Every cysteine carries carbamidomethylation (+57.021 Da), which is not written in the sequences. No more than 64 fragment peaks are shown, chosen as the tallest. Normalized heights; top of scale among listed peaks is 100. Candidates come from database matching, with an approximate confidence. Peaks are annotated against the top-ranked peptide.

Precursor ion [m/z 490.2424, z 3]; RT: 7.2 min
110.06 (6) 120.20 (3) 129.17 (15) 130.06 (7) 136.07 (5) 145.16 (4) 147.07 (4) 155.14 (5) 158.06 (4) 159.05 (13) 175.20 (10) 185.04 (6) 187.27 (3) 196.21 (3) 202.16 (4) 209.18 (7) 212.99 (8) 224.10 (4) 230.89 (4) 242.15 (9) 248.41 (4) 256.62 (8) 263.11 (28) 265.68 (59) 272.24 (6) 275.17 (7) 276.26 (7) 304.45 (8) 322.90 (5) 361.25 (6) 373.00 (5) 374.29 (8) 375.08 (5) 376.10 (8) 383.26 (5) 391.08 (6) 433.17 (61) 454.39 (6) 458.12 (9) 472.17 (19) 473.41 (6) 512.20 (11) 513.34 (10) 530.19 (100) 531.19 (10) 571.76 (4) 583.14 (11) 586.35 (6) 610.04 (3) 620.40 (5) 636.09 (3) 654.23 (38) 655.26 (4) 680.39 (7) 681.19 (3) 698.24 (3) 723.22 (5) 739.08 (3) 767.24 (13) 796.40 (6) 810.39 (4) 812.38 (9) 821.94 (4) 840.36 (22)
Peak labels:
110.06	imm H
158.06	y1-NH3
159.05	imm W
175.20	y1
265.68	y6^2+
376.10	y4
433.17	y5
512.20	b4
530.19	y6
531.19	y6 isotope
583.14	b5
654.23	b6
655.26	b6 isotope
840.36	b7
Possible sequences:
1. TCLHAAWVPGSGGR | 0.99
PTMs: only the fixed ones
Theoretical neutral mass: 1467.7041 Da
Precursor mass error: +0.9 ppm
Intensity explained: 52%
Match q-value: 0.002

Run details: The digest was prepared with trypsin. Spectra were acquired on Orbitrap Fusion Lumos. The fragment scans are low resolution (about ±0.5 m/z).